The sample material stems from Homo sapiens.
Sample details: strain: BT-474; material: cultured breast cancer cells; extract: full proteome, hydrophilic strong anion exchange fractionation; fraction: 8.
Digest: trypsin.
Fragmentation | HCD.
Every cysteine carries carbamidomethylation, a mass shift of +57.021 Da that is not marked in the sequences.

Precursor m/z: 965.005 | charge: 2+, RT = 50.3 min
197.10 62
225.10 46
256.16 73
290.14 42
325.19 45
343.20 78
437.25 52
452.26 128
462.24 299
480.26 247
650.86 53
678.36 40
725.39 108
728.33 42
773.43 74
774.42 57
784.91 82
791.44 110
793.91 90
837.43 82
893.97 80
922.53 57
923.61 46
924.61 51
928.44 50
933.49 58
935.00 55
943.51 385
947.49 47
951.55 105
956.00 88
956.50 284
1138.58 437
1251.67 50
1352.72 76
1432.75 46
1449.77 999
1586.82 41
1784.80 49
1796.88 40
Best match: (carb)-VISHPTLPISITAHEDR
Match probability: 90%
Next best: -
PTMs: carbamylation on the N-terminus
Molecular formula: C84H137N25O27
Share of listed intensity explained: 77%
Bond coverage: 10 of 16
Source protein: Striatin (STRN, O43815)
Location: 670-686
Protein's organism: Homo sapiens
Assigned peaks: 290.14 y2, 728.33 y6, 928.44 y8, 1138.58 y10, 1251.67 y11, 1352.72 y12, 1449.77 y13, 725.39 y13++, 1586.82 y14, 793.91 y14++, 837.43 y15++, 893.97 y16++, 256.16 b2, 343.20 b3, 480.26 b4, 678.36 b6, 791.44 b7, 784.91 y14-H2O++, 325.19 b3-H2O, 462.24 b4-H2O, 773.43 b7-H2O, 452.26 a4, 956.00 precursor-H2O++, 956.50 precursor-NH3++, 197.10 int(SH-CO), 225.10 int(SH)